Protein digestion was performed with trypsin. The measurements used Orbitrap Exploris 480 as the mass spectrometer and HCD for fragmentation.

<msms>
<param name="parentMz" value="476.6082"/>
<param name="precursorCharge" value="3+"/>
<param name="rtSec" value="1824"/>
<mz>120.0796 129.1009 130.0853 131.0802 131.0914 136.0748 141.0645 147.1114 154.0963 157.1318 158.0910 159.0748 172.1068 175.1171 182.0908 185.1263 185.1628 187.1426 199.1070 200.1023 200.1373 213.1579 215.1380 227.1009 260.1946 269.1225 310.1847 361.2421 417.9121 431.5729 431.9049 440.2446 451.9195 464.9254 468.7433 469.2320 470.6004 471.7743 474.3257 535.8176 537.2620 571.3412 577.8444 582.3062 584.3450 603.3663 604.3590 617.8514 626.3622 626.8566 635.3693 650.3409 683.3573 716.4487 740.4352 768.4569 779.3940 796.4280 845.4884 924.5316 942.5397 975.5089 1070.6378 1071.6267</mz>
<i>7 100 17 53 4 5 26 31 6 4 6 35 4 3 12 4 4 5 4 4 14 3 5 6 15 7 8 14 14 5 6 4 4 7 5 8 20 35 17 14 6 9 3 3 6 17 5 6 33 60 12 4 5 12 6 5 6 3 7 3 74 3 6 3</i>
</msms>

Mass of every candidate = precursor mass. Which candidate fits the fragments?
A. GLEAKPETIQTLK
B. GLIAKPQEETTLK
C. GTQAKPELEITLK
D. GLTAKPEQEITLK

C, GTQAKPELEITLK.

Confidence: confident, 99%
Fragment assignments:
129.1009  y1-H2O
942.5397  y8
626.8566  y11-NH3²⁺
131.0802  a2
159.0748  b2
471.7743  y8²⁺
626.3622  y11-H2O²⁺
147.1114  y1
141.0645  b2-H2O
470.6004  parent-H2O³⁺
474.3257  y4
130.0853  y1-NH3
603.3663  y5
260.1946  y2
200.1373  internal AK
535.8176  y9²⁺
361.2421  y3
716.4487  y6
635.3693  y11²⁺
571.3412  y10²⁺
469.2320  b5-NH3
845.4884  y7
269.1225  b3-H2O
227.1009  internal PE
1070.6378  y9
187.1426  internal IT-CO
683.3573  internal PELEIT
215.1380  internal IT
468.7433  b9-H2O²⁺
199.1070  internal PE-CO
172.1068  internal QA-CO
200.1023  internal QA
924.5316  y8-H2O
582.3062  internal PELEI